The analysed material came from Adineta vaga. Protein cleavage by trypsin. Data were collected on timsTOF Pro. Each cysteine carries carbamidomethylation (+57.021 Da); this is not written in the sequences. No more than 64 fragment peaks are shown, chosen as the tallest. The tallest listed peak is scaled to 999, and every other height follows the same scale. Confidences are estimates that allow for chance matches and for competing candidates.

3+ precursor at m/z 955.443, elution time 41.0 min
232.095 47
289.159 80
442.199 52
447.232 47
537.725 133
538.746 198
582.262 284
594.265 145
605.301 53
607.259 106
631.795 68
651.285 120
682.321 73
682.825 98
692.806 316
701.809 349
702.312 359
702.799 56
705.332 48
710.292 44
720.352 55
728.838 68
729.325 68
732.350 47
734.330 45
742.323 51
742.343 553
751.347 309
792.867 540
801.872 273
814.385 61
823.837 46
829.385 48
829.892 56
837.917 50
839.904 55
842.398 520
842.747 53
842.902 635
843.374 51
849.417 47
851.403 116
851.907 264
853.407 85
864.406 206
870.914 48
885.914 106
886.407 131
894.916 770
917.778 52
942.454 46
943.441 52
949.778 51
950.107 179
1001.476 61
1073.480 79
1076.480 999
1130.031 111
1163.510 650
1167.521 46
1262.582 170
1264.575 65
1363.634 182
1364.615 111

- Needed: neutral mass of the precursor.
  By the relation M = (m/z − 1.00728) × 3, M is 2863.307 Da.

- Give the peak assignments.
  289.16: y3; 447.23: y5; 607.26: y6; 720.35: y7; 864.41: y9; 1076.48: y11; 538.75: y11²⁺; 1163.51: y12; 582.26: y12²⁺; 1262.58: y13; 631.80: y13²⁺; 1363.63: y14; 682.32: y14²⁺; 710.29: b6; 537.73: b9²⁺; 594.27: b10²⁺; 651.29: b11²⁺; 701.81: b12²⁺; 751.35: b13²⁺; 801.87: b14²⁺; 851.40: b15²⁺; 894.92: b16²⁺; 943.44: b17²⁺; 692.81: b12-H2O²⁺; 742.34: b13-H2O²⁺; 792.87: b14-H2O²⁺; 842.40: b15-H2O²⁺; 842.90: b15-NH3²⁺; 885.91: b16-H2O²⁺; 886.41: b16-NH3²⁺; 949.78: precursor-NH3³⁺; 682.83: y14²⁺+i; 702.31: b12²⁺+i

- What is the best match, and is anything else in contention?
  1. TNHYGHNSYINTVTVSPDGSLCASGGR	very high

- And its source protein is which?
  Small ribosomal subunit protein RACK1 (BJG266_LOCUS12713, A0A818IQF5, Adineta steineri), residues 193 to 219.